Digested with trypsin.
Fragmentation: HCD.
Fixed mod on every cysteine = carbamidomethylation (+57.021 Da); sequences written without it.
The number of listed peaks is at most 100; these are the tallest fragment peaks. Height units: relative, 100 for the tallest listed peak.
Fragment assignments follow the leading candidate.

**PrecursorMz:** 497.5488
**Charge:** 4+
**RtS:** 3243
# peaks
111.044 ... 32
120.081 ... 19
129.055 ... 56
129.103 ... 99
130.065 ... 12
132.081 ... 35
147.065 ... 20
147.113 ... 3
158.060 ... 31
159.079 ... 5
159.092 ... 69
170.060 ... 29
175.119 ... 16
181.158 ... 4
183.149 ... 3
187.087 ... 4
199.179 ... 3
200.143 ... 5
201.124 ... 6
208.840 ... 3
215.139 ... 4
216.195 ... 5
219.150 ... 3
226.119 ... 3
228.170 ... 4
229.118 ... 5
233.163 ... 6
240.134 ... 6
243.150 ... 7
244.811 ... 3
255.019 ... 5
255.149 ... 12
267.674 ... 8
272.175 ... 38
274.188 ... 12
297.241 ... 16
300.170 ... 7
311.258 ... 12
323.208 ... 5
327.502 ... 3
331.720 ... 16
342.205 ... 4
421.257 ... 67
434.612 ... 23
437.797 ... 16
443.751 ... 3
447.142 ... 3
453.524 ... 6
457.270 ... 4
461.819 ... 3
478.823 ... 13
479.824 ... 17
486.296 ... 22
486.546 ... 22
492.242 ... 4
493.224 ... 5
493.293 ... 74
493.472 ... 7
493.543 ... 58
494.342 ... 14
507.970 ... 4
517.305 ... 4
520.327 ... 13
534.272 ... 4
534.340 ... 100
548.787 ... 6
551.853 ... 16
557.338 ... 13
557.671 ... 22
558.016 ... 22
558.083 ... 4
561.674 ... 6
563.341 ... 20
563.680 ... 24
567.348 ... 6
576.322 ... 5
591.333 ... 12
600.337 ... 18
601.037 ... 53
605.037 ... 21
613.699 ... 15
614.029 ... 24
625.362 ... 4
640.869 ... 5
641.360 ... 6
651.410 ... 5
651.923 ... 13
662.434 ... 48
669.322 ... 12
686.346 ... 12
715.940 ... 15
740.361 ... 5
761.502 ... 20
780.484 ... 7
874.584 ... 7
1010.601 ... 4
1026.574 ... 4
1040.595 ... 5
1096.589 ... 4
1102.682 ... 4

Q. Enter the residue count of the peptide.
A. Residue count: 16.

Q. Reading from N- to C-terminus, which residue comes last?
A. R = arginine.

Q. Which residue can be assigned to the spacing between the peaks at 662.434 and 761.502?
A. Gap: 99.068 | Match: valine (V) | Residue mass: 99.068

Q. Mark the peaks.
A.
534.340 y(4)
493.293 prec-NH3 4+
159.092 imm W
421.257 y(3)
493.543 prec-NH3 4+ iso1
601.037 y(15) 3+
662.434 y(5)
272.175 a(2)
563.680 y(14) 3+ iso1
434.612 y(11) 3+
761.502 y(6)
563.341 y(14) 3+
120.081 imm F
331.720 y(5) 2+
437.797 y(7) 2+
175.119 y(1)
551.853 y(9) 2+
715.940 y(12) 2+
494.342 y(8) 2+
520.327 y(13) 3+
669.322 b(5)-NH3
274.188 y(2)
686.346 b(5)
267.674 y(4) 2+
300.170 b(2)
874.584 y(7)
201.124 internal DL-CO
548.787 b(9)-NH3 2+
229.118 internal DL
323.208 y(5)-NH3 2+
740.361 b(6)-NH3
228.170 internal VK
342.205 internal DLL
492.242 b(8)-NH3 2+

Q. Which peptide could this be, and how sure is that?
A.
  WLEKEAKDLLVKLFVR | high, 99%

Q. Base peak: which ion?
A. m/z 534.340 is y(4): the last 4 residues (LFVR), charge 1+.

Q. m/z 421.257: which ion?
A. The peak at m/z 421.257 is y(3): the last 3 residues (FVR), charge 1+.

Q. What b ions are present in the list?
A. b2 and b5.